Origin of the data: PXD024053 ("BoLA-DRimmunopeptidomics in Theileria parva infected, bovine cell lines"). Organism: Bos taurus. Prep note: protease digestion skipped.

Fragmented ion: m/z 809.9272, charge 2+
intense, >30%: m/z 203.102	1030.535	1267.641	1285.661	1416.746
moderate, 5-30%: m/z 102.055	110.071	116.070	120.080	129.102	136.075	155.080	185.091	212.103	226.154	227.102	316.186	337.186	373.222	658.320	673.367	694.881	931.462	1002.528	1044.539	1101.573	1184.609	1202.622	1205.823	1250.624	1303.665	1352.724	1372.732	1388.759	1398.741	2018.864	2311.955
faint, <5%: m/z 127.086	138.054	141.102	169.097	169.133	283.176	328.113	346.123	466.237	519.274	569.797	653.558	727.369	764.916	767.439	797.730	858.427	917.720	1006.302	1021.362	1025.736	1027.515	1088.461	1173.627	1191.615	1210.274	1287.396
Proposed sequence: FPKPPSYNVATTLPS
ID confidence: very high
Molecular formula: C76H115N17O22 | Calculated mass: 1617.8403 Da | Precursor error: -0.3 ppm | Bond coverage: 7 of 14 | Protein match: Nedd4 family interacting protein 1 (NDFIP1, A0A3Q1MAX3)
Interpreted peaks: 120.08: immonium F, 136.08: immonium Y, 185.09: y_2-H2O, 203.10: y_2, 226.15: internal-PK, 316.19: y_3, 373.22: b_3, 466.24: b_8++, 658.32: internal-PPSYNV, 931.46: b_8, 1030.54: b_9, 1101.57: b_10, 1184.61: b_11-H2O, 1202.62: b_11, 1285.66: b_12-H2O, 1303.67: b_12, 1388.76: a_13, 1398.74: b_13-H2O, 1416.75: b_13